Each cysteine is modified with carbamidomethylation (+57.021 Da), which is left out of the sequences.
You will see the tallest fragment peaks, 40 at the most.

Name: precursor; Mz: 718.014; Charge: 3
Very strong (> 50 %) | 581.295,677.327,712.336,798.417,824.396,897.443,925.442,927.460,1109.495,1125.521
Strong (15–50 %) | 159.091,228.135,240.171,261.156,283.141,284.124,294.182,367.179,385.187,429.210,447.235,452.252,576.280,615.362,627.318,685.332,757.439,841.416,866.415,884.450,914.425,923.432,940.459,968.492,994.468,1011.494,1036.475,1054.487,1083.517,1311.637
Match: GGLNLSNEELAETFTEWNK, 99%
Calculated monoisotopic mass: 2151.0120 Da
Intensity explained: 40%
Bonds covered: 10 of 18
Residues the ladder does not order: G1-L3, N4-E9, N18-K19
Fragment annotation:
W immonium	159.091
b(3)	228.135
y(2)	261.156
internal NLSN	429.210
y(3)	447.235
y(4)	576.280
y(5)	677.327
parent-NH3³⁺	712.336
y(6)	824.396
b(9)	914.425
y(7)	925.442
y(8)-H2O	1036.475
y(8)	1054.487
y(9)	1125.521

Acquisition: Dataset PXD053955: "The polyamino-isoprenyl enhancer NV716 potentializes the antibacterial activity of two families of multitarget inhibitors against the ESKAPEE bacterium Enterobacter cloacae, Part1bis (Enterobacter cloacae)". organism=Enterobacter cloacae. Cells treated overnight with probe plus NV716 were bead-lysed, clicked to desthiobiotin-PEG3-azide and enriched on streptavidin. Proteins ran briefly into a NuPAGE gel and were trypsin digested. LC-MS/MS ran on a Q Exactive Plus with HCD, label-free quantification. Protease: trypsin. What were the spectra measured on? Q Exactive Plus. These are deconvoluted peaks, so an ion of higher charge, the precursor included, can appear at its 1+ m/z.